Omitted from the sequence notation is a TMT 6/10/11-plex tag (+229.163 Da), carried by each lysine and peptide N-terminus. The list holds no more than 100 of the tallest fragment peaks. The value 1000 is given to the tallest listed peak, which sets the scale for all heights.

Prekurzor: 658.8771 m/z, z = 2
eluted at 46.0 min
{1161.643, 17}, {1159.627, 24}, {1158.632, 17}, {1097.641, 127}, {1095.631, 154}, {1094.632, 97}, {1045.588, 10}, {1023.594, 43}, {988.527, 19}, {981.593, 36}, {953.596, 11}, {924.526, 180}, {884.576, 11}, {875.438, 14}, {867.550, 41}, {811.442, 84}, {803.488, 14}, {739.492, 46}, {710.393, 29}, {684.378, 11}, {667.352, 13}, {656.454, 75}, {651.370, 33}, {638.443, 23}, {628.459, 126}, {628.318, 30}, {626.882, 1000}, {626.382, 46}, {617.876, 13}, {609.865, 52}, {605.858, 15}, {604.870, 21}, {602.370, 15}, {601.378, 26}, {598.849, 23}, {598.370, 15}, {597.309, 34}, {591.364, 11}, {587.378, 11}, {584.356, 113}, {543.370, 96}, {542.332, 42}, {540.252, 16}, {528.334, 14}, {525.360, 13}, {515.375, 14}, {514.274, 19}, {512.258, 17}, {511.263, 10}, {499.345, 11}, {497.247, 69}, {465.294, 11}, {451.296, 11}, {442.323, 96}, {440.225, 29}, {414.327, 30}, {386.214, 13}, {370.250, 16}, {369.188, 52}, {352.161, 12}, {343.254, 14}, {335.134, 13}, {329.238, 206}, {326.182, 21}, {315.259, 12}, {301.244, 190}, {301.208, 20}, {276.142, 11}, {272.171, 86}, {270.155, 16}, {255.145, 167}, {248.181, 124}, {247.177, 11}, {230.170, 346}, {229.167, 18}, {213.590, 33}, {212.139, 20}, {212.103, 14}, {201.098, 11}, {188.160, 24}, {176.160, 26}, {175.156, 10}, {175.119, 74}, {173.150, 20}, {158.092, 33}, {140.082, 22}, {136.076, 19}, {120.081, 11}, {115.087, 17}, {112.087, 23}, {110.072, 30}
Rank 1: VLHSHLEPR [firm]
Chemical formula: C56[13C]4H98N17[15N]O15
Precursor mass error: -12.7 ppm
Share of listed intensity explained: 27%
Bond coverage: 5 of 8
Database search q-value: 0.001
From protein: Interferon-induced protein 44 (IFI44, A0A9L0T1K8)
Organism: Equus caballus
Precursor neutral mass: 1315.740 Da
Order not fixed by the main ion series: H3-S4, H5-E7
Peak annotations:
- imm. H, 110.072
- imm. R-NH3, 112.087
- y1-NH3, 158.092
- y1, 175.119
- whole tag, 230.170
- y2-NH3, 255.145
- y2, 272.171
- a1, 301.244
- y5^2+, 326.182
- b1, 329.238
- a2, 414.327
- b2, 442.323
- y7, 875.438
- y8, 988.527
- b7, 1045.588

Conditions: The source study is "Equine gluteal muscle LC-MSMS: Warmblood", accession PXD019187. The analysed material came from Equus caballus. Recorded for this sample: strain: Warmblood; material: gluteus medius muscle; mixed groups: myofibrillar myopathy and control horses in one TMT10 set; extract: RIPA buffer protein extract, tryptic peptides. Digestion enzyme: trypsin. The experiment used Q Exactive HF as its mass spectrometer.